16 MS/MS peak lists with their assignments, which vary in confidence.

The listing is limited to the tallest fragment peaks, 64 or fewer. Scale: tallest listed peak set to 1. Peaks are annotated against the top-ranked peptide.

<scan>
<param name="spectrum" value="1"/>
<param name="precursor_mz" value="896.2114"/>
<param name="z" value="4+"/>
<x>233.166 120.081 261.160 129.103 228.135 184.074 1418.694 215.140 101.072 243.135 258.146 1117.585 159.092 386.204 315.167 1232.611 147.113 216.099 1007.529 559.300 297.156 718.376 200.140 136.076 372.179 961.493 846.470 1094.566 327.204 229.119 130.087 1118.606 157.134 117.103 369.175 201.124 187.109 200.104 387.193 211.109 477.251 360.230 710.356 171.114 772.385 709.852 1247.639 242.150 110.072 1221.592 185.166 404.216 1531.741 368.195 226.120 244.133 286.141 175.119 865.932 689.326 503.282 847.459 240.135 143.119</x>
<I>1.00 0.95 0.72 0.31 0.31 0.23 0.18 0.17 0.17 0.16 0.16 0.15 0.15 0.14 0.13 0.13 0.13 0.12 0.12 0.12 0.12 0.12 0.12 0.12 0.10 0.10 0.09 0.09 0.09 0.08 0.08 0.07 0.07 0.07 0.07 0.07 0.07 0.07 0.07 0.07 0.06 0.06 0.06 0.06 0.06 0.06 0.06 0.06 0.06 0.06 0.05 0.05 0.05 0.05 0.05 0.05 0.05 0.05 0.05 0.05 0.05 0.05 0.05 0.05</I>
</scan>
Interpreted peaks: none
Putative peptide: no reliable match

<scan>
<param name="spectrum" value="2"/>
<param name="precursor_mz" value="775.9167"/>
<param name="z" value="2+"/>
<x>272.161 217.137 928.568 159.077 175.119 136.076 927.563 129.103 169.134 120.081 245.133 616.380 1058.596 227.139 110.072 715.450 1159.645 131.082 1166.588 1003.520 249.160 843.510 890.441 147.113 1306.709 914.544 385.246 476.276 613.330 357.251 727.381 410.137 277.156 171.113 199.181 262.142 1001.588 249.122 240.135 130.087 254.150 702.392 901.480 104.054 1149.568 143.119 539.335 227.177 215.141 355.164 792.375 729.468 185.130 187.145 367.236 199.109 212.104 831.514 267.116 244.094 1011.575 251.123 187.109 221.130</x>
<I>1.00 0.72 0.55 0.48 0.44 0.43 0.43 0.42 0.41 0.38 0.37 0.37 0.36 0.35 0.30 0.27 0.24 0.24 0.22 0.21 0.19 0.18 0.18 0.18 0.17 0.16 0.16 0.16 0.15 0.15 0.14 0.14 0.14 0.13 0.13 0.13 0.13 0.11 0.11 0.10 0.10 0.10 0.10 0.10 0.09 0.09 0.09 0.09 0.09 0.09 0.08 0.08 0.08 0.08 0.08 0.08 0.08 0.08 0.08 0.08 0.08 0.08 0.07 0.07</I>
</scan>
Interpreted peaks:
104.054: imm. M
120.081: imm. F
175.119: y1
217.137: a2
245.133: b2
616.380: y6
715.450: y7
843.510: y8
914.544: y9
1001.588: y10
1058.596: y11
1159.645: y12
1306.709: y13
Putative peptide: IMFTGSAQVGSIIAR
Probability correct: 90%
PTMs: none; Backbone bonds with an ion: 9 of 14; Order not fixed by the main ion series: I1-M2, G10-A14
Probable second peptide in the scan: SALLYLYNHTLDK/2 at m/z 775.91, with y1 147.113, b2 159.077, y2 262.142, b3 272.161, b4 385.246, y4 476.276, y5 613.330, y7 890.441, y8 1003.520, y9 1166.588

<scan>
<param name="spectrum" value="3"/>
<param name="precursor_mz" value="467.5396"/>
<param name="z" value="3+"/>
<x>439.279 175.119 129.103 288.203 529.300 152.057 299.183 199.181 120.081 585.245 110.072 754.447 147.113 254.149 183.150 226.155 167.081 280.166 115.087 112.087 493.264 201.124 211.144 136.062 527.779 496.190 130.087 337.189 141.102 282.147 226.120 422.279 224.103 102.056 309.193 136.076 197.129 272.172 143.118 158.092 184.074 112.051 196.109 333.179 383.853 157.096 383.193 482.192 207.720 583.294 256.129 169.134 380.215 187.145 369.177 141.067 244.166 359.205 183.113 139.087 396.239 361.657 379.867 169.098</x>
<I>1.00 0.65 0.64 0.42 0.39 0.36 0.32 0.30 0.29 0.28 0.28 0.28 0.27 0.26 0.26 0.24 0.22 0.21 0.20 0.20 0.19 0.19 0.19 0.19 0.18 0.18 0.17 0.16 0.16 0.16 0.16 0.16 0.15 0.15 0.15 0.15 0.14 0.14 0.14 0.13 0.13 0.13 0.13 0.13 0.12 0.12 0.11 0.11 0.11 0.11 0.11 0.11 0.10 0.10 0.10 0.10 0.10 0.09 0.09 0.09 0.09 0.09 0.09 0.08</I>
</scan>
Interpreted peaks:
110.072: imm. H
112.087: imm. R-NH3
136.076: imm. Y
158.092: y1-NH3
175.119: y1
199.181: a2
361.657: y5^2+
482.192: y8-H3PO4^2+
585.245: y4
Putative peptide: LLLS(ph)DGHSC(cam)YR
Probability correct: 70%
Other possibilities: something unlisted [30%]

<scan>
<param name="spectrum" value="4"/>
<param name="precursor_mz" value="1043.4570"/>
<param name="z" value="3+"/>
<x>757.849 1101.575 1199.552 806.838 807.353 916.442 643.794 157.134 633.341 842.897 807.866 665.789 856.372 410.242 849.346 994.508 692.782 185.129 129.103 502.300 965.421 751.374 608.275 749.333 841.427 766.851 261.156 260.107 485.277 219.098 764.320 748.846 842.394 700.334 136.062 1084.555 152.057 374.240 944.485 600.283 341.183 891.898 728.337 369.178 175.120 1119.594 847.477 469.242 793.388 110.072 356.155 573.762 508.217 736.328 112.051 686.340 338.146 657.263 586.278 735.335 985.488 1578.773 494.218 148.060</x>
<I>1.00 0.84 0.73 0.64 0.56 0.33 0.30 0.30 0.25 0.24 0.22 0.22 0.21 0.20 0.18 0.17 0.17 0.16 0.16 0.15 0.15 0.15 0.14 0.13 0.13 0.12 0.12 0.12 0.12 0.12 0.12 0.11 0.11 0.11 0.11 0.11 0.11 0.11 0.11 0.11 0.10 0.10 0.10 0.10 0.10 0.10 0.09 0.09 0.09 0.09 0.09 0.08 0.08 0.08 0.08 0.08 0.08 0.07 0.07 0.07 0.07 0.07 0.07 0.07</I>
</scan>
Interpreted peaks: none
Putative peptide: no confident match

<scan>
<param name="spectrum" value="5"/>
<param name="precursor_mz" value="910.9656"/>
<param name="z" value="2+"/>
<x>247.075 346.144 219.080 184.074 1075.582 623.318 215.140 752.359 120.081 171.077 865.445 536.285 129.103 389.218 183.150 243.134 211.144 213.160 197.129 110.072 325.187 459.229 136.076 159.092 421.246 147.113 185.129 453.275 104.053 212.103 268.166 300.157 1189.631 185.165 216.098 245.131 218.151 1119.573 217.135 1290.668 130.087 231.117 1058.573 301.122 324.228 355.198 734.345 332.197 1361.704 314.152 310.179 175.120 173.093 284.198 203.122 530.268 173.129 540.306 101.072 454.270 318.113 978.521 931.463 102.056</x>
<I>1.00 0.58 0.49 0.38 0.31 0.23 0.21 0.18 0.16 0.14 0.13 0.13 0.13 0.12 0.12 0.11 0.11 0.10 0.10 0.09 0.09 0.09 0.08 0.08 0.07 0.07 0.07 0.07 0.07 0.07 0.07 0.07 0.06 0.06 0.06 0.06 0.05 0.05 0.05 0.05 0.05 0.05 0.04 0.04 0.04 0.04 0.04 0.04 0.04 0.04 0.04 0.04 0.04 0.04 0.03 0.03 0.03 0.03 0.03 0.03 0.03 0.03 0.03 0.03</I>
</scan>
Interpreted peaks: none
Putative peptide: no reliable match

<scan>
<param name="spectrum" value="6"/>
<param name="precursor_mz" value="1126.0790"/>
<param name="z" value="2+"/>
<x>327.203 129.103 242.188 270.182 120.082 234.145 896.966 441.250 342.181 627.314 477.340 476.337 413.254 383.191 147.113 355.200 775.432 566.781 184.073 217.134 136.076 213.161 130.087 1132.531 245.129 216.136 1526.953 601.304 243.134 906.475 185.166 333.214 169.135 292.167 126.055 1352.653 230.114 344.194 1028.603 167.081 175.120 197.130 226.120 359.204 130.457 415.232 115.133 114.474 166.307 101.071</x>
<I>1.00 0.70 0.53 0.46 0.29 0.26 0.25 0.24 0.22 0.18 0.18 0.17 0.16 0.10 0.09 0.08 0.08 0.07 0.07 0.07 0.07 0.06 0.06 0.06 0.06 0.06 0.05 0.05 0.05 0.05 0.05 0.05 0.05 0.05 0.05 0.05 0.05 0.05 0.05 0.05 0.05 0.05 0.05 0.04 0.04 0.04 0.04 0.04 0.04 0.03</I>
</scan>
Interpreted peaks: none
Putative peptide: no confident match

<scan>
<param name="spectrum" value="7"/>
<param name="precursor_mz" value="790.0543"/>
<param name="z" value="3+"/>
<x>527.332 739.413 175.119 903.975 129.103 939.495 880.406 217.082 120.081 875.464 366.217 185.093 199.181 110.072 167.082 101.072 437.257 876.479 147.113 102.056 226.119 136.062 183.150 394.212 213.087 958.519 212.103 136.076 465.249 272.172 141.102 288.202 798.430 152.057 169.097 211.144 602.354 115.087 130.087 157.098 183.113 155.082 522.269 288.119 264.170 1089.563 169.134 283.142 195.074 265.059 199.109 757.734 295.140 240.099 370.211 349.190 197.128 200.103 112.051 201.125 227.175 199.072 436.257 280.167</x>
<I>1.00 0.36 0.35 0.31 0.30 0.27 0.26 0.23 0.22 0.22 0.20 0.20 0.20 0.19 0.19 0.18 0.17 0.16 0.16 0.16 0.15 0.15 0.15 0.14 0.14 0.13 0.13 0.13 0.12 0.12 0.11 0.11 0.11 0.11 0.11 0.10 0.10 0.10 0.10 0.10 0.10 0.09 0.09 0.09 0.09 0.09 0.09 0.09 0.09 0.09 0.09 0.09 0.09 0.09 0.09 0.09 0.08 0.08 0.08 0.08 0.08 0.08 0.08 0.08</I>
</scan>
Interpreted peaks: none
Putative peptide: no peptide assigned

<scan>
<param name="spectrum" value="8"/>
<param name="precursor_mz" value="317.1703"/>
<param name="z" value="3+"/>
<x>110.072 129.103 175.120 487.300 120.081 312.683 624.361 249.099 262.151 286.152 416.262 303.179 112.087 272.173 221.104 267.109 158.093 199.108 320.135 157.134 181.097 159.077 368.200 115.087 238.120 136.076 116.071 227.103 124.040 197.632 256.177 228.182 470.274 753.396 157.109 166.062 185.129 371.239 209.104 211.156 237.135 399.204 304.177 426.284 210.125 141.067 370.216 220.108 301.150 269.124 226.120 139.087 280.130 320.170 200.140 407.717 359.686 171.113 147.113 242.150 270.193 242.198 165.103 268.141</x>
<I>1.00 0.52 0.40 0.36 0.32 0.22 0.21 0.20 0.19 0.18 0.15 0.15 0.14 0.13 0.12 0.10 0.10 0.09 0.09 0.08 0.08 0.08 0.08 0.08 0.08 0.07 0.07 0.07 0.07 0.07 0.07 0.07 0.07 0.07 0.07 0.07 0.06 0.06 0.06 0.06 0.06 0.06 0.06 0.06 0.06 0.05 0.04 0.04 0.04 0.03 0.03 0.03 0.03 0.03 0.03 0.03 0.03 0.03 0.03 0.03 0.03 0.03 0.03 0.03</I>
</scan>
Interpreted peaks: none
Putative peptide: no reliable match

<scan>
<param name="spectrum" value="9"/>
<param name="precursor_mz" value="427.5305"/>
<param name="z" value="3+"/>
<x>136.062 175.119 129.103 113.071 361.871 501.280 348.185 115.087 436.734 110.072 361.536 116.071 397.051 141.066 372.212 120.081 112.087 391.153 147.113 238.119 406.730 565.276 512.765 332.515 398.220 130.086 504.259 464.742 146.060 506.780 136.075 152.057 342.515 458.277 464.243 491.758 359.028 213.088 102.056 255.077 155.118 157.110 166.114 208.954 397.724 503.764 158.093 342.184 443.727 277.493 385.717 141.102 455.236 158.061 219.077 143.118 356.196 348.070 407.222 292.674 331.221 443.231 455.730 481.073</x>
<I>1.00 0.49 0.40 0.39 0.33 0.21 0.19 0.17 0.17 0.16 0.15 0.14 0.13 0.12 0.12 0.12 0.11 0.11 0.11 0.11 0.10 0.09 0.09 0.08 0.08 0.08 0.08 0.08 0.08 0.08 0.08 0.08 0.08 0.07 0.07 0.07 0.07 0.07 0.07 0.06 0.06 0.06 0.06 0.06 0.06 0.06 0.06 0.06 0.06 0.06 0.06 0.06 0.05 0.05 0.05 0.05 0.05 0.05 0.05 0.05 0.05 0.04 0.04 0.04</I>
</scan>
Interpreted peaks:
112.087: imm. R-NH3
141.066: b2-H3PO4
157.110: y1-H2O
158.093: y1-NH3
166.114: y2^2+
175.119: y1
238.119: b3-H3PO4
292.674: y4-H2O^2+
331.221: y2
348.185: y8^3+
406.730: y6-H2O^2+
407.222: y6-NH3^2+
464.243: y7-H2O^2+
464.742: y7-NH3^2+
512.765: y8-H2O^2+
Putative peptide: S(ph)APDLDRDRR
Probability correct: 45%
Other possibilities: something unlisted [55%]

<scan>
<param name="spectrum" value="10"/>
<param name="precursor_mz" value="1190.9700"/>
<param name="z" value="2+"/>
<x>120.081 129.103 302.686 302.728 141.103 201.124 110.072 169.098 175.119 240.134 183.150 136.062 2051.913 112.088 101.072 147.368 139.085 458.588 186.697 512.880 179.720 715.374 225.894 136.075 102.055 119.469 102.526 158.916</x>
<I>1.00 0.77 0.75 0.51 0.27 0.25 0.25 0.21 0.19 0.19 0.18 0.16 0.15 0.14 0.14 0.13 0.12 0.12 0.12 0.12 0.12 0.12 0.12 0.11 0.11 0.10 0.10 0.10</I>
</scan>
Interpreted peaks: none
Putative peptide: none found

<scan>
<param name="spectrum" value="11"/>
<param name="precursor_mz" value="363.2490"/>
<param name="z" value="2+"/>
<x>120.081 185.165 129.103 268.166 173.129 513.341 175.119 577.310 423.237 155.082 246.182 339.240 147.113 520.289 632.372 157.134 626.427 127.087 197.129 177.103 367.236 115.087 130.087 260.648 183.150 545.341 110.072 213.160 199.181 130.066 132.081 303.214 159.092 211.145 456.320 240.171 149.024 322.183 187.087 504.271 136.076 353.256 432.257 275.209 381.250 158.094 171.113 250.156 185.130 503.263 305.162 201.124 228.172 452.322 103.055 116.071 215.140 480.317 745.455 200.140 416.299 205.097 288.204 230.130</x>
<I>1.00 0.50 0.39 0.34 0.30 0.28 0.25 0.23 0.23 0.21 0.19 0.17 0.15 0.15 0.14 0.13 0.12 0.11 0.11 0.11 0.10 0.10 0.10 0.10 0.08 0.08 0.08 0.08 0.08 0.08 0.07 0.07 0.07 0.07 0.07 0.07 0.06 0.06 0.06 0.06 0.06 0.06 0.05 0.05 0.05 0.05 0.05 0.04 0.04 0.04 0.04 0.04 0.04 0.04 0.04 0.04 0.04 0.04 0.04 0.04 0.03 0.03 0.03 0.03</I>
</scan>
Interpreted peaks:
129.103: y1-H2O
130.087: y1-NH3
147.113: y1
185.165: a2
213.160: b2
228.172: y2-H2O
246.182: y2
268.166: internal-LGP
339.240: a4
367.236: b4
381.250: internal-LGPL
452.322: a5
456.320: y4
480.317: b5
513.341: y5
626.427: y6
Putative peptide: VLGPLVK
Probability correct: 90%
PTMs: none; Backbone bonds with an ion: 6 of 6; Order not fixed by the main ion series: none

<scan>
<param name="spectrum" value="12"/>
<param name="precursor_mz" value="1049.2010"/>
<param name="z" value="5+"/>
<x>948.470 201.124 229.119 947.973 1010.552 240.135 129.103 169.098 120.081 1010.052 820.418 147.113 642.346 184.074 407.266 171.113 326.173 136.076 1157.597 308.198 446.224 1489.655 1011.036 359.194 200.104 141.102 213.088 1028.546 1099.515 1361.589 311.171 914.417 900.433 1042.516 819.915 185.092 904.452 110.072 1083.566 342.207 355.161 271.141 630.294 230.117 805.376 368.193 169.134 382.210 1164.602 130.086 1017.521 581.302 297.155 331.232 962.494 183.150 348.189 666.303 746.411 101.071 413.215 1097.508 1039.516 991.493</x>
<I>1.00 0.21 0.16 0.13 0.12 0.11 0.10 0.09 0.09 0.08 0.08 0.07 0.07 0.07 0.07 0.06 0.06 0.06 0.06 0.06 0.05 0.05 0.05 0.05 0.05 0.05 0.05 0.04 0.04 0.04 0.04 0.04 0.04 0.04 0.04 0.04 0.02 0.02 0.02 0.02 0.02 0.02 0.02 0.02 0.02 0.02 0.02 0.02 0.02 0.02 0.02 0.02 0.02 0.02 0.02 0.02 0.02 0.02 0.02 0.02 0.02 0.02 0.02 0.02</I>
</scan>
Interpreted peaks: none
Putative peptide: none found

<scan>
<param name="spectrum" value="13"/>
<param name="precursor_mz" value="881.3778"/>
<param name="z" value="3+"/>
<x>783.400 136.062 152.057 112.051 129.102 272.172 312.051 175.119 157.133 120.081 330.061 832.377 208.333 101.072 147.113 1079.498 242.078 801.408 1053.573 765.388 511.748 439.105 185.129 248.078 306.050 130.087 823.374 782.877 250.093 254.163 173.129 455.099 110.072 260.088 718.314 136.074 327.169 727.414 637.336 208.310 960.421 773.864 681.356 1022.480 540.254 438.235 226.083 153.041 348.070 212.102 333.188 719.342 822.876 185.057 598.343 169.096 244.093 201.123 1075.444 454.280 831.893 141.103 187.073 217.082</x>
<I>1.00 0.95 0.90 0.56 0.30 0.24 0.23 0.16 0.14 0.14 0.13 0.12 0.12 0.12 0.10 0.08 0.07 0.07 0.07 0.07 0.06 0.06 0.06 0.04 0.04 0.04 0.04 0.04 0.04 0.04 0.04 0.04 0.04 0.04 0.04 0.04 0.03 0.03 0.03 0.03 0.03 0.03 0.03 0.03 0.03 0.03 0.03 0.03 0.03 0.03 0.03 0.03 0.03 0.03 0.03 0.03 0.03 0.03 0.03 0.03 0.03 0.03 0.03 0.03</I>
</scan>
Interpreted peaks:
101.072: imm. Q
120.081: imm. F
129.102: y1-H2O
130.087: y1-NH3
147.113: y1
157.133: a2
185.129: b2
438.235: y4
511.748: y9^2+
540.254: y10^2+
681.356: y6
1022.480: y9
1079.498: y10
Putative peptide: ALQGDQKT(ph)PDGEGADGPEDDKSGFK
Probability correct: 90%
PTMs: phosphorylation on T8; Backbone bonds with an ion: 6 of 24; Order not fixed by the main ion series: A1-L2, Q3-D15, P17-D19, D20-K21, S22-F24

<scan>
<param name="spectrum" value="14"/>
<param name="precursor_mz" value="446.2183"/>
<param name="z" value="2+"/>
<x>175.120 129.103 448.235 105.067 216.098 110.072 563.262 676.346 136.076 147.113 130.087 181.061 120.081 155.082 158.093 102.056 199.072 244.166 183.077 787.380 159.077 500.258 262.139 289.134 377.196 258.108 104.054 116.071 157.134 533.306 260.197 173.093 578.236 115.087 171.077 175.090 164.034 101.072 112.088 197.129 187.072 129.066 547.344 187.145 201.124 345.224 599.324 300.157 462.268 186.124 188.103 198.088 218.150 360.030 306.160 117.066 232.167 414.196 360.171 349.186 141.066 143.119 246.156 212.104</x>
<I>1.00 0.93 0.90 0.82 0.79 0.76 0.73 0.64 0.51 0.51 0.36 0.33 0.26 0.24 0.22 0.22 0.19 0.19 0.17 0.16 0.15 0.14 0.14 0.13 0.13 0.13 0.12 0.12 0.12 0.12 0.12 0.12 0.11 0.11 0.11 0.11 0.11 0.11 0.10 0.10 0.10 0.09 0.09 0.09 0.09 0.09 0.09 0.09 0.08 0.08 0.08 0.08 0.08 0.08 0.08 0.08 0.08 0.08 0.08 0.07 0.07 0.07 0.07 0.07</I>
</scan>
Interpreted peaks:
101.072: imm. Q
104.054: imm. M
112.088: imm. R-NH3
158.093: y1-NH3
175.120: y1
188.103: a2
198.088: b2-H2O
199.072: b2-NH3
216.098: b2
258.108: internal-DAA
289.134: y2-NH3
300.157: internal-IDA
306.160: y2
360.171: y3-NH3
377.196: y3
448.235: y4
563.262: y5
676.346: y6
787.380: y7-NH3
Putative peptide: SQIDAAMR
Probability correct: 90%
PTMs: none; Backbone bonds with an ion: 6 of 7; Order not fixed by the main ion series: S1-Q2

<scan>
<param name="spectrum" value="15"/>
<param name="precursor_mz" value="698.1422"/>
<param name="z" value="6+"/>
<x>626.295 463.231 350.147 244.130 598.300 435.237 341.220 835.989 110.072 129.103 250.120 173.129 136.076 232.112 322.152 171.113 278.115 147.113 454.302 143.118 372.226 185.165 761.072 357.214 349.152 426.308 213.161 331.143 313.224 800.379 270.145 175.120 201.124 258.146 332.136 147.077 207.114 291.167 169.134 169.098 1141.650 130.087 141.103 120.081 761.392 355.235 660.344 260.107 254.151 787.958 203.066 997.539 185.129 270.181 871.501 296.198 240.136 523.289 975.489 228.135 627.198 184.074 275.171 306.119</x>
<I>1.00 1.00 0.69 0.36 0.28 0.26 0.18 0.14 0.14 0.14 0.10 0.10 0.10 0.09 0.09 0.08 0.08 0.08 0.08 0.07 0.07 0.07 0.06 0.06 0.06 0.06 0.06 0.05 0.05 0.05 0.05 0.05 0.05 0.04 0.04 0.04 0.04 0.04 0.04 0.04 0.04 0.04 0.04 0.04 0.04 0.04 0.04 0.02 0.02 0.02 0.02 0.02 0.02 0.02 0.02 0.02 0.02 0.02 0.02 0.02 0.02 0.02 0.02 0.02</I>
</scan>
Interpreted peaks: none
Putative peptide: unknown

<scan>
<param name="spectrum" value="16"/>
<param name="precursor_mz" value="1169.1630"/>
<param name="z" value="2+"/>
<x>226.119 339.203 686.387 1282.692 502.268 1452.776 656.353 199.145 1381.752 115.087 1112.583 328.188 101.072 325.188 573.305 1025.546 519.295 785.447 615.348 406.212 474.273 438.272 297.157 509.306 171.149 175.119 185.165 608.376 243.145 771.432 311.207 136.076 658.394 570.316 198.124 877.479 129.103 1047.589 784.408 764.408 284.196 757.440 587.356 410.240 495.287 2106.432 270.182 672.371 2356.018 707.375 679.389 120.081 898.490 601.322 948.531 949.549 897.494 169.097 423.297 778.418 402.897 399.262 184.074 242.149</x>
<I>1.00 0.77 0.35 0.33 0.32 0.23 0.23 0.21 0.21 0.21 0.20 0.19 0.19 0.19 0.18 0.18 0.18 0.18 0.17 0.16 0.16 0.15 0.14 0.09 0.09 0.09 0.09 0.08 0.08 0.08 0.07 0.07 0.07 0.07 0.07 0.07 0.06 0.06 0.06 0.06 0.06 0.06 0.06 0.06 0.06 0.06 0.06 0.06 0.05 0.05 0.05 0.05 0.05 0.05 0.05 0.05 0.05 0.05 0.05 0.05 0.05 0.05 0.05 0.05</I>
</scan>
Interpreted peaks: none
Putative peptide: none found

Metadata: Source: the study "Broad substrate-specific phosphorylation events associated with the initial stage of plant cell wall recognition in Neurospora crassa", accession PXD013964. The sample derives from Neurospora crassa. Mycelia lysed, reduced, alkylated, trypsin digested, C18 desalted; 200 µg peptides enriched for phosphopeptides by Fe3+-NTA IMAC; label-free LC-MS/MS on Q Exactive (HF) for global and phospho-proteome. Digestion protease: trypsin.